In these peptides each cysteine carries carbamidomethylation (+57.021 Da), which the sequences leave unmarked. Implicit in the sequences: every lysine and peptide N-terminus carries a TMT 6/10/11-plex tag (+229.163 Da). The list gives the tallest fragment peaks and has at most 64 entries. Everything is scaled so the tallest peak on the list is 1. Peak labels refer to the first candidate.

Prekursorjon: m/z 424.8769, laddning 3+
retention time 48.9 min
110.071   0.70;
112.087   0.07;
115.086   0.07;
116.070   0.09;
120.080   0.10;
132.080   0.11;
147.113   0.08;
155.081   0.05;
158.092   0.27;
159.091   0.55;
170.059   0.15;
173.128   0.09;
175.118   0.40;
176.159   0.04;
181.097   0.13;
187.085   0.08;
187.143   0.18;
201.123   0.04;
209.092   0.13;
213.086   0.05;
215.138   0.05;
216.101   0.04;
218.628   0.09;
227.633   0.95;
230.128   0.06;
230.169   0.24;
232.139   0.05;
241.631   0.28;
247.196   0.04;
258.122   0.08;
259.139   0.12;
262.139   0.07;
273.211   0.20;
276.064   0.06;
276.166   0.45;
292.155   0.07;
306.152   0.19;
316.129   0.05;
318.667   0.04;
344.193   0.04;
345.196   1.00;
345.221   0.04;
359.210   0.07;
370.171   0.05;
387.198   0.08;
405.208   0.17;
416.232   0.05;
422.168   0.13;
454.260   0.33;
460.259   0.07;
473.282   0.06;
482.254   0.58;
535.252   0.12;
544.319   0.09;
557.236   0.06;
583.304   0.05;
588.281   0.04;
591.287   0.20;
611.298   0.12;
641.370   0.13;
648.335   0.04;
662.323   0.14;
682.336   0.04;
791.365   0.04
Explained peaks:
175.118: y1
276.166: y2
405.208: y3
591.287: y4
662.323: y5
791.365: y6
345.196: b1
482.254: b2
241.631: b2 2+
611.298: b3
306.152: b3 2+
682.336: b4
158.092: y1-NH3
259.139: y2-NH3
387.198: y3-H2O
454.260: a2
583.304: a3
230.128: internal AW-CO
258.122: internal AW
316.129: internal WE
110.071: imm(H)
112.087: imm(R-NH3)
159.091: imm(W)
230.169: whole tag
Sequence: DHEAWETR
P(correct): 0.99
Other possibilities: none close
Modifications: only the fixed ones; Molecular formula: C52[13C]4H82N15[15N]O18; Theoretical neutral mass: 1271.6098 Da; Cleavages seen: 7 of 7; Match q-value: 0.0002; Neutral mass: 1271.609 Da

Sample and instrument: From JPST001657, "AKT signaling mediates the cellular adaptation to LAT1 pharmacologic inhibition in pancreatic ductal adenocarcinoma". Derived from Homo sapiens. Conditions of this sample: strain: MIA PaCa-2; material: cells. The protease here was trypsin. Data acquired on Q Exactive.